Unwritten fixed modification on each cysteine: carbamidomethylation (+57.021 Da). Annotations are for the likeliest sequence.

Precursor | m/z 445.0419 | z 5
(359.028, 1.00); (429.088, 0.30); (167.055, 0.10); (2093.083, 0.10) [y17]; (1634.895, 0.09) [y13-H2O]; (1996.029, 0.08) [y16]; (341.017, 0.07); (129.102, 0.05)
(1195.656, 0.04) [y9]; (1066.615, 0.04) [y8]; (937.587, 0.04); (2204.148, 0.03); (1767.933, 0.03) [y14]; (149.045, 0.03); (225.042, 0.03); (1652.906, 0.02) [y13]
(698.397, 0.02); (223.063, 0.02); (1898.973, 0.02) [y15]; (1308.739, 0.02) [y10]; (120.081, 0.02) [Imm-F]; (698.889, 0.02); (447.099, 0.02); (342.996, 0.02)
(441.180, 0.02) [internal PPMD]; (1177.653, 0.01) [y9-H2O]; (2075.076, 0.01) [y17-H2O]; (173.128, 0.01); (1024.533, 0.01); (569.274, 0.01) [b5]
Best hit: KPPMDEKSLEEARKIFRF
Match confidence: 0.99
Mods: none; Formula: C100H161N27O28S; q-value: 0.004

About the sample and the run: Taxonomy: Homo sapiens. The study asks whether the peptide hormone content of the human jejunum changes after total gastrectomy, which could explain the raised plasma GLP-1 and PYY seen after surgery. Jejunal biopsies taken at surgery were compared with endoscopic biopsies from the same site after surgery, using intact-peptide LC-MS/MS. Biopsies were homogenised in 6 M guanidine HCl, proteins were precipitated with 80% acetonitrile, and peptides were cleaned by HLB micro-elution SPE, then reduced and alkylated. Nano/normal-flow LC-MS/MS ran on a Q Exactive Plus with data-dependent acquisition; peptides were identified in Peaks. Proteolytic digestion was not part of the sample preparation.